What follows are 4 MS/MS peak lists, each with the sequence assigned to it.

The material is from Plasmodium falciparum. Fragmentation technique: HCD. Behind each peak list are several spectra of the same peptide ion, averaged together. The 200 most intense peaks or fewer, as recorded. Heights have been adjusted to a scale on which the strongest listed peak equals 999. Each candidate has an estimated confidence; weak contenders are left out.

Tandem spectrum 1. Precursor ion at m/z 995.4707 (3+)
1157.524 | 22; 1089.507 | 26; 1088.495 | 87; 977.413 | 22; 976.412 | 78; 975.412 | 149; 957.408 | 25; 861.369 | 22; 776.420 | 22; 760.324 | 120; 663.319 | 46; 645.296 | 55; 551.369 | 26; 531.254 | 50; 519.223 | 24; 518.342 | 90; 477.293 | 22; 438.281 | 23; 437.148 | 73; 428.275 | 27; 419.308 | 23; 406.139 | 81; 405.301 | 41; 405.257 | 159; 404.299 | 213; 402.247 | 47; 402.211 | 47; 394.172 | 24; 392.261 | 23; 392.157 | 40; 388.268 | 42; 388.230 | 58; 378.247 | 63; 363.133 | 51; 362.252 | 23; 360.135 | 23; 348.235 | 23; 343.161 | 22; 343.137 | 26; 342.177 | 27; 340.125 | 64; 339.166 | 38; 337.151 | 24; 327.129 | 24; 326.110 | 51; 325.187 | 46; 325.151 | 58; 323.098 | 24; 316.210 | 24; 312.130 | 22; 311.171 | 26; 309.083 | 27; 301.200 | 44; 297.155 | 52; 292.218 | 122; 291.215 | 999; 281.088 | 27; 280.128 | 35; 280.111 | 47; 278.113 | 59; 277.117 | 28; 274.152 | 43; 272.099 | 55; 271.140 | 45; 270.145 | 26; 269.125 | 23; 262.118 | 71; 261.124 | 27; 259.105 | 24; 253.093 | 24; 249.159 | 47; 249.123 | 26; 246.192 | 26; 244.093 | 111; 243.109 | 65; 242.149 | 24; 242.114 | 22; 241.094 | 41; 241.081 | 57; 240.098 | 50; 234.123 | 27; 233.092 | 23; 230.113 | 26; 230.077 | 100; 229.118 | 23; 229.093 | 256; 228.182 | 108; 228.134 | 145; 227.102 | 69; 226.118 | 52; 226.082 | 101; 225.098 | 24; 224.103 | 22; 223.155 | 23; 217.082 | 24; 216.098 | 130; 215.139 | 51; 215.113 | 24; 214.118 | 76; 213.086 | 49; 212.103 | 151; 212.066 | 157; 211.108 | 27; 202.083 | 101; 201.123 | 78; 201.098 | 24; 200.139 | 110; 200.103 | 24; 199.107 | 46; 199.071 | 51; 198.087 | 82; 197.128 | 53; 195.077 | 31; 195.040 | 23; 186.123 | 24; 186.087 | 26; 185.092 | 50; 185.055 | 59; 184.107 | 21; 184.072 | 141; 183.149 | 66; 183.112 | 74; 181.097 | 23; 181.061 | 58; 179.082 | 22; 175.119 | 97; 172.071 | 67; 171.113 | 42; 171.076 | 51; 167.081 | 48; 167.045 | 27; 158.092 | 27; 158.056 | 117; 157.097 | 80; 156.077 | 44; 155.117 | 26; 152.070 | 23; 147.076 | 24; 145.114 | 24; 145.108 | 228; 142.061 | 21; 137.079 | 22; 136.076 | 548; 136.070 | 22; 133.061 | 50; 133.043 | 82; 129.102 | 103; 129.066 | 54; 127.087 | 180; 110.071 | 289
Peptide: (itraq4)-EQENDTNIC(cam)FEYIQNNYNFIK(itraq4)
Chance of being right: 0.99
Other candidates: none close
Chemical formula: C126[13C]6H194N32[15N]2O43S; Theoretical neutral mass: 2983.3902 Da; Residues the ladder does not order: C9-N18
Peak labels:
  291.22 y1+
  404.30 y2+
  551.37 y3+
  274.15 b1+
  402.21 b2+
  531.25 b3+
  645.30 b4+
  760.32 b5+
  861.37 b6+
  975.41 b7+
  1088.50 b8+
  957.41 b7-H2O+
  392.16 internal NNY
  437.15 internal C(cam)FE
  133.04 Imm-C(cam)
  136.08 Imm-Y
  145.11 cleaved tag
  137.08 Imm-Y M+1
  292.22 y1+ M+1
  405.30 y2+ M+1
  976.41 b7+ M+1
  977.41 b7+ M+2
  1089.51 b8+ M+1

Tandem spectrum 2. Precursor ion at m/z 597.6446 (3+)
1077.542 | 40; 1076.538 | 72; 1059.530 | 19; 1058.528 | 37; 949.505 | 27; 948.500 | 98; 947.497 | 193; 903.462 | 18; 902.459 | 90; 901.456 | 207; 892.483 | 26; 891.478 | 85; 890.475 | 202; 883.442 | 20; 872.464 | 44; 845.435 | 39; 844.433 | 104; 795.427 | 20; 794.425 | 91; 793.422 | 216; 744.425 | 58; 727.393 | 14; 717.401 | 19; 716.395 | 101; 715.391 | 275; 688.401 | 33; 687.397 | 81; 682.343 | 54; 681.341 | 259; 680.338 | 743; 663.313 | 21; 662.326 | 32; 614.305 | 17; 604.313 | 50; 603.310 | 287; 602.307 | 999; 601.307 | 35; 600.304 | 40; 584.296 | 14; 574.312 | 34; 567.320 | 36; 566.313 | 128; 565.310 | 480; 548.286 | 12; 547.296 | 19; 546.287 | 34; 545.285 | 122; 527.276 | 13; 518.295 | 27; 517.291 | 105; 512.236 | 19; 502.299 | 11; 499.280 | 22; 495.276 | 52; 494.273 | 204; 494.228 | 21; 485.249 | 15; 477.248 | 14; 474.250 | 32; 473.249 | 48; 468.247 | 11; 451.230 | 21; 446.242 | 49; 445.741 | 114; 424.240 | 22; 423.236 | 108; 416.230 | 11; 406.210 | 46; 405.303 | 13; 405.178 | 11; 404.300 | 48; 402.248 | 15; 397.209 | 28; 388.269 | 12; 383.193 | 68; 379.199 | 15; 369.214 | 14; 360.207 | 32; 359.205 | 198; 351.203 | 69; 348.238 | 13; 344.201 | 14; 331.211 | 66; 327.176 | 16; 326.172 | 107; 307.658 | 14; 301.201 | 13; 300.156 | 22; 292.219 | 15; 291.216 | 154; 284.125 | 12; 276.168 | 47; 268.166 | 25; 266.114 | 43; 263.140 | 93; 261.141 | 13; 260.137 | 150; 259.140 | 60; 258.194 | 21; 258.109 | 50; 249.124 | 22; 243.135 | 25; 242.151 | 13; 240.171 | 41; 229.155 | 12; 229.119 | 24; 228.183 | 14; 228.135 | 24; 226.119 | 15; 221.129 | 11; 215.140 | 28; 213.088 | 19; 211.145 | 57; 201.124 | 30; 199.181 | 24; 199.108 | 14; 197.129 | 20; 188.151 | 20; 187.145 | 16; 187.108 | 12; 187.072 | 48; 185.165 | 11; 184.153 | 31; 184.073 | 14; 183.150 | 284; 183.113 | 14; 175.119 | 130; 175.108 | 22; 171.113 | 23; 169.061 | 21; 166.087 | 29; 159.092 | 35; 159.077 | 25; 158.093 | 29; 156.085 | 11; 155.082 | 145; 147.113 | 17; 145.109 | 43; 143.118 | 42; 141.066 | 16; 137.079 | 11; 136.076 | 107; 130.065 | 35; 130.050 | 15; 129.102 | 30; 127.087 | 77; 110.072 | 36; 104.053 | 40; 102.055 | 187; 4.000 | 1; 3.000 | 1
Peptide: (itraq4)-DVWGIEGPIDAAFTR
Chance of being right: 0.99
Other candidates: none close
Chemical formula: C79[13C]3H123N20[15N]O24; Theoretical neutral mass: 1789.9121 Da; Residues the ladder does not order: none
Peak labels:
  175.12 y1+
  276.17 y2+
  423.24 y3+
  494.27 y4+
  565.31 y5+
  680.34 y6+
  793.42 y7+
  890.48 y8+
  445.74 y8++
  947.50 y9+
  1076.54 y10+
  260.14 b1+
  359.21 b2+
  545.29 b3+
  602.31 b4+
  715.39 b5+
  844.43 b6+
  901.46 b7+
  158.09 y1-NH3+
  259.14 y2-NH3+
  406.21 y3-NH3+
  477.25 y4-NH3+
  548.29 y5-NH3+
  662.33 y6-H2O+
  663.31 y6-NH3+
  872.46 y8-H2O+
  1058.53 y10-H2O+
  527.28 b3-H2O+
  584.30 b4-H2O+
  883.44 b7-H2O+
  331.21 a2+
  517.29 a3+
  574.31 a4+
  687.40 a5+
  127.09 internal GP-CO
  143.12 internal GI-CO
  155.08 internal GP
  159.08 internal EG-CO
  169.06 internal EG-H2O
  171.11 internal GI
  183.15 internal PI-CO
  187.07 internal EG
  201.12 internal ID-CO
  211.15 internal PI
  215.14 internal IE-CO
  221.13 internal FT-CO
  229.12 internal ID
  243.14 internal IE
  249.12 internal FT
  258.11 internal DAA
  266.11 internal EGP-H2O
  268.17 internal GPI
  284.13 internal EGP
  300.16 internal GIE
  326.17 internal PID
  383.19 internal GPID
  397.21 internal IEGP
  405.18 internal DAAF
  468.25 internal PIDAA
  102.06 Imm-E
  159.09 Imm-W
  145.11 cleaved tag
  156.09 internal GP M+1
  184.15 internal PI-CO M+1
  261.14 b1+ M+1
  327.18 internal PID M+1
  360.21 b2+ M+1
  424.24 y3+ M+1
  446.24 y8++ M+1
  495.28 y4+ M+1
  518.30 a3+ M+1
  546.29 b3+ M+1
  547.30 b3+ M+2
  566.31 y5+ M+1
  567.32 y5+ M+2
  603.31 b4+ M+1
  604.31 b4+ M+2
  681.34 y6+ M+1
  682.34 y6+ M+2
  688.40 a5+ M+1
  716.40 b5+ M+1
  717.40 b5+ M+2
  794.43 y7+ M+1
  795.43 y7+ M+2
  845.44 b6+ M+1
  891.48 y8+ M+1
  892.48 y8+ M+2
  902.46 b7+ M+1
  903.46 b7+ M+2
  948.50 y9+ M+1
  949.51 y9+ M+2
  1059.53 y10-H2O+ M+1
  1077.54 y10+ M+1

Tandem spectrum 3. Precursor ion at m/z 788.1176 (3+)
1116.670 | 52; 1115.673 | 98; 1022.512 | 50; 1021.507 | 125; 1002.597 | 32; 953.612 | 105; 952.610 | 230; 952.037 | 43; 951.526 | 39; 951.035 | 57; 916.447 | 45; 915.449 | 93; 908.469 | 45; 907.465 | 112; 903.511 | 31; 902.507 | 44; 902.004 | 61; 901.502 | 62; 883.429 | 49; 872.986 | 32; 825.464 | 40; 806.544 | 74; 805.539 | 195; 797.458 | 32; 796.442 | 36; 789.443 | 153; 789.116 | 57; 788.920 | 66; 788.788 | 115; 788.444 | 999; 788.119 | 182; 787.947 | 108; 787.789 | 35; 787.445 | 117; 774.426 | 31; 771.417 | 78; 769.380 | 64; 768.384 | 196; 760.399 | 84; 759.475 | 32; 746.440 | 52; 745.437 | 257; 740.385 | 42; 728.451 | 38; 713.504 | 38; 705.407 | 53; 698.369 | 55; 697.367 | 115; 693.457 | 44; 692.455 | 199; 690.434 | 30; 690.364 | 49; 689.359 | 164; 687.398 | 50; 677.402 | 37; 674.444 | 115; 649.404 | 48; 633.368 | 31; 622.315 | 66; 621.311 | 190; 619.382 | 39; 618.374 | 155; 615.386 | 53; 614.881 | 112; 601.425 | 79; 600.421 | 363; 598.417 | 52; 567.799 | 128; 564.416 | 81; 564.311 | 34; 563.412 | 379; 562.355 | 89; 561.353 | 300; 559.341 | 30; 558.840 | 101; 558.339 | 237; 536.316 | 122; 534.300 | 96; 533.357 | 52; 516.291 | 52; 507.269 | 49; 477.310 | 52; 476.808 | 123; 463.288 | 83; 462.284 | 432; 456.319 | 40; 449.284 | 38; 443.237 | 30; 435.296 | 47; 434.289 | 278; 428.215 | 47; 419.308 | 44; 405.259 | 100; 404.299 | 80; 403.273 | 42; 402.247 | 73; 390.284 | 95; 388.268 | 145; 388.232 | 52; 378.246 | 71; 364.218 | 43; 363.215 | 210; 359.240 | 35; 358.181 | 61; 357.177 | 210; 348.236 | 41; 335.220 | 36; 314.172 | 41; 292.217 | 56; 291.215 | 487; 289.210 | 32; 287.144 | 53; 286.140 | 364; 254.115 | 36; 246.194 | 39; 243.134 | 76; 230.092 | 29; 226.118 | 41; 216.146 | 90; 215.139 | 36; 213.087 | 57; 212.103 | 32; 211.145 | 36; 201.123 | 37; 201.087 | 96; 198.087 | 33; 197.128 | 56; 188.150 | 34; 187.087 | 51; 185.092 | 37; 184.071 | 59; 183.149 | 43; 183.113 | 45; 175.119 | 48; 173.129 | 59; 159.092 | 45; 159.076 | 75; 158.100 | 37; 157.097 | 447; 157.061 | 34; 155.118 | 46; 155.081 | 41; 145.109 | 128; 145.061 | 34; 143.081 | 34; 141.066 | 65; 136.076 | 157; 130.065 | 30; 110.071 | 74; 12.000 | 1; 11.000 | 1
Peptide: (itraq4)-AFVVGSSDNLLYFIEK(itraq4)K(itraq4)
Chance of being right: 0.99
Other candidates: none close
Chemical formula: C103[13C]9H176N23[15N]3O29; Theoretical neutral mass: 2361.3310 Da; Residues the ladder does not order: S7-D8
Peak labels:
  291.22 y1+
  563.41 y2+
  692.46 y3+
  805.54 y4+
  403.27 y4++
  952.61 y5+
  476.81 y5++
  1115.67 y6+
  558.34 y6++
  614.88 y7++
  728.45 y9++
  872.99 y12++
  901.50 y13++
  951.04 y14++
  216.15 b1+
  363.22 b2+
  462.28 b3+
  561.35 b4+
  618.37 b5+
  705.41 b6+
  907.47 b8+
  1021.51 b9+
  674.44 y3-H2O+
  687.40 b6-H2O+
  774.43 b7-H2O+
  188.15 a1+
  335.22 a2+
  434.29 a3+
  533.36 a4+
  677.40 a6+
  788.12 p+++
  145.06 internal GS
  157.10 internal VG
  215.14 internal IE-CO
  243.13 internal IE
  402.25 internal EK(itraq4)
  136.08 Imm-Y
  145.11 cleaved tag
  158.10 internal VG M+1
  292.22 y1+ M+1
  364.22 b2+ M+1
  435.30 a3+ M+1
  463.29 b3+ M+1
  477.31 y5++ M+1
  558.84 y6++ M+1
  559.34 y6++ M+2
  562.36 b4+ M+1
  564.42 y2+ M+1
  615.39 y7++ M+1
  619.38 b5+ M+1
  693.46 y3+ M+1
  806.54 y4+ M+1
  902.00 y13++ M+1
  902.51 y13++ M+2
  908.47 b8+ M+1
  951.53 y14++ M+1
  952.04 y14++ M+2
  953.61 y5+ M+1
  1022.51 b9+ M+1
  1116.67 y6+ M+1

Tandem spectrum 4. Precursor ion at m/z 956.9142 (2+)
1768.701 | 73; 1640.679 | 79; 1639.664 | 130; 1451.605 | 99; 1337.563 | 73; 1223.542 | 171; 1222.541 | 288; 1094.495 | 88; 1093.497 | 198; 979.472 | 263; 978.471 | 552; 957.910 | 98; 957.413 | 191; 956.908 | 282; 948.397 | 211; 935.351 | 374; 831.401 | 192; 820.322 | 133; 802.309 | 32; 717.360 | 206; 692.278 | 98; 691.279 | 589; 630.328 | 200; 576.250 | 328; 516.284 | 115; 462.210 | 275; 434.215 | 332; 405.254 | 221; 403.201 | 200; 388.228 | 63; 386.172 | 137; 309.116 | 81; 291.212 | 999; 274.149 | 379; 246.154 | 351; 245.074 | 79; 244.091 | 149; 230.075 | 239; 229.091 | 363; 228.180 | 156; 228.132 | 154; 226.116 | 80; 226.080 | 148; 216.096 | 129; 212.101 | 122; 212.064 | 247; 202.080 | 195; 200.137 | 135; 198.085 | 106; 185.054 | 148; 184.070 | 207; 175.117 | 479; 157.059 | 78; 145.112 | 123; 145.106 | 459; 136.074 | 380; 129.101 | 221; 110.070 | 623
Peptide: (itraq4)-EGMNDEDFNSNINNR
Chance of being right: 0.99
Other candidates: none close
Chemical formula: C73[13C]3H117N24[15N]O31S; Theoretical neutral mass: 1911.8139 Da; Residues the ladder does not order: G2-M3
Peak labels:
  175.12 y1+
  403.20 y3+
  516.28 y4+
  630.33 y5+
  717.36 y6+
  831.40 y7+
  978.47 y8+
  1093.50 y9+
  1222.54 y10+
  1337.56 y11+
  1451.61 y12+
  1639.66 y14+
  274.15 b1+
  462.21 b3+
  576.25 b4+
  691.28 b5+
  820.32 b6+
  935.35 b7+
  386.17 y3-NH3+
  802.31 b6-H2O+
  246.15 a1+
  434.22 a3+
  948.40 p-NH3++
  956.91 p++
  184.07 internal NS-H2O
  200.14 internal NI-CO
  202.08 internal NS
  228.13 internal NI
  229.09 internal NN
  230.08 internal ND
  245.07 internal DE
  145.11 cleaved tag
  692.28 b5+ M+1
  957.41 p++ M+1
  957.91 p++ M+2
  979.47 y8+ M+1
  1094.50 y9+ M+1
  1223.54 y10+ M+1
  1640.68 y14+ M+1